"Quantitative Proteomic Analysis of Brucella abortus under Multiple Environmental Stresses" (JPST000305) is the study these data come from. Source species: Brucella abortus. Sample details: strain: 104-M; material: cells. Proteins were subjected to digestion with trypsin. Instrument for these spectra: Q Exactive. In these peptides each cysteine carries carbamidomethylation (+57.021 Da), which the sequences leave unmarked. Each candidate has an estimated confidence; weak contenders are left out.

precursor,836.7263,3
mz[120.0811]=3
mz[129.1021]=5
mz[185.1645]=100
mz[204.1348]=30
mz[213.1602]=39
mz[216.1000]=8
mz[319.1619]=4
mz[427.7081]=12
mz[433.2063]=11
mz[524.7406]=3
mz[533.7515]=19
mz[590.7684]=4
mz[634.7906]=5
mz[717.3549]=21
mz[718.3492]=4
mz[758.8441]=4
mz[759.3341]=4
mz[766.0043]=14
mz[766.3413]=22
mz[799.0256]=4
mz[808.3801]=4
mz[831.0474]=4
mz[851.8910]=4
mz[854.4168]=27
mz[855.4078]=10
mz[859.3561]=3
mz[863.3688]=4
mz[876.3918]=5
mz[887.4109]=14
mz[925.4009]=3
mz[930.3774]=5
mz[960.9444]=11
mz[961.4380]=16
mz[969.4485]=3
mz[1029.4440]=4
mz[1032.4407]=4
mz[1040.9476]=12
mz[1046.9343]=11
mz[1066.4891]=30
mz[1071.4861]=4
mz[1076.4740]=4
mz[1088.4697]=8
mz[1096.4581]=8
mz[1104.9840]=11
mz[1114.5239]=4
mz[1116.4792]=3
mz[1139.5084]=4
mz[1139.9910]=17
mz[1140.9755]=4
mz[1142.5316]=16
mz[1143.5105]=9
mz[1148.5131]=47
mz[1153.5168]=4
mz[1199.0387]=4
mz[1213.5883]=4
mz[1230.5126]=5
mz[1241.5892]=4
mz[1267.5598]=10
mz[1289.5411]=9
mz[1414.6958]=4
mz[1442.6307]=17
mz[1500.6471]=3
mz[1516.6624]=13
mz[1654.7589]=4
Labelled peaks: -
Candidate sequences: unidentified
Measured neutral mass: 2507.157 Da